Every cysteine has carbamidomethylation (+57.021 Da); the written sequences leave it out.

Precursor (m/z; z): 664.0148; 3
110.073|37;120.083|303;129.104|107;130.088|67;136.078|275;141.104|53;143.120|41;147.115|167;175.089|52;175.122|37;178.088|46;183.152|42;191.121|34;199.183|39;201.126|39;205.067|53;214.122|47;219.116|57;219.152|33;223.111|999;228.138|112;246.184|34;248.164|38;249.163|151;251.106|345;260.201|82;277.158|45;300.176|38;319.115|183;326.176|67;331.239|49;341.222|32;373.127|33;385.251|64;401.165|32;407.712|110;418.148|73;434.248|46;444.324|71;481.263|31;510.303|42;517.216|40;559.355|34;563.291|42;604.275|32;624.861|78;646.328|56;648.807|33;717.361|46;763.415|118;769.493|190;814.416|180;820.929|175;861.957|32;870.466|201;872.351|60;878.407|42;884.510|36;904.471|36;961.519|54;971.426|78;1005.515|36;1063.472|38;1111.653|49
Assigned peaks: {"110.073": "imm H", "129.104": "y1-H2O+", "130.088": "y1-NH3+", "136.078": "imm Y", "147.115": "y1+", "223.111": "a2+", "228.138": "int NI", "251.106": "b2+", "260.201": "y2+", "326.176": "int PID", "331.239": "y3+", "385.251": "y7++", "444.324": "y4+", "510.303": "int PIDLA", "559.355": "y5+", "624.861": "y11++", "763.415": "y14++", "769.493": "y7+", "820.929": "y15++", "861.957": "y16-NH3++", "870.466": "y16++", "1111.653": "y10+"}
ID: SYVDGGYHDNIPIDLAIK (0.99)
Modified residues: none | Molecular formula: C90H136N22O29 | Mass error: +19.2 ppm | Intensity explained: 57% | Precursor neutral mass: 1989.023 Da

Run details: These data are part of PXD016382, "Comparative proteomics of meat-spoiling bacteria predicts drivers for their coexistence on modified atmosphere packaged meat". Sample conditions: material: bacterial cells; medium: meat simulation medium; time: exponential growth phase. Protein digestion was performed with trypsin. Peptides were fragmented with HCD and the spectra were recorded on Q Exactive HF-X.